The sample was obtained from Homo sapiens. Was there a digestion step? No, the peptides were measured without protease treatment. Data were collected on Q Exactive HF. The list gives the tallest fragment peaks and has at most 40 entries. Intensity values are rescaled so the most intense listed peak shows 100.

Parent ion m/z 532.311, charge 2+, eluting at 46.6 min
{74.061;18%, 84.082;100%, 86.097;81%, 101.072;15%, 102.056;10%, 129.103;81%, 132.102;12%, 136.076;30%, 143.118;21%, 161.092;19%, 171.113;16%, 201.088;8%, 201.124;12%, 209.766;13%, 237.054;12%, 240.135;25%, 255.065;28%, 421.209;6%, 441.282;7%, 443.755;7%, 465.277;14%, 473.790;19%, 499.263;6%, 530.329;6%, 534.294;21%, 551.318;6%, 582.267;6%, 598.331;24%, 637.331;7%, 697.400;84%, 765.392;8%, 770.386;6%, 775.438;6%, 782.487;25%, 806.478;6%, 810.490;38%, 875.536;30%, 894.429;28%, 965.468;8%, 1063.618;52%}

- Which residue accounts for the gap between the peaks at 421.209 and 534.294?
  Spacing 113.085 -> leucine or isoleucine (L/I), residue mass 113.084.

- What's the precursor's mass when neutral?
  The expression (m/z − 1.00728) × 2 evaluates to 1062.607 Da.

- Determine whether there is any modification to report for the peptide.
  No, none.

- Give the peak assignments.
  y(2) +AA (161.092) | y(5) +KQL (530.329) | y(7) +YL (806.478) | b(3) +KEY (421.209) | b(4) +L (534.294) | b(2)-H2O (240.135) | b(7)-NH3^2 (443.755) | precursor (1063.618) | int KQLA (441.282) | imm(K-NH3) (84.082) | imm(L/I) (86.097) | imm(Q) (101.072) | imm(E) (102.056) | imm(Y) (136.076)

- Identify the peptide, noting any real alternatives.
  KEYLKQLAA
Estimated confidence: 99%

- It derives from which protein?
  Thymocyte selection-associated high mobility group box protein TOX (TOX, O94900), residues 319 to 327.

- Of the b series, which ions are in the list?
  b3 and b4.

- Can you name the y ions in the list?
  y2, y5 and y7.

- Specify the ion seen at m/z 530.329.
  Peak m/z 530.329 -> y(5): the last 5 residues (KQLAA), charge 1+.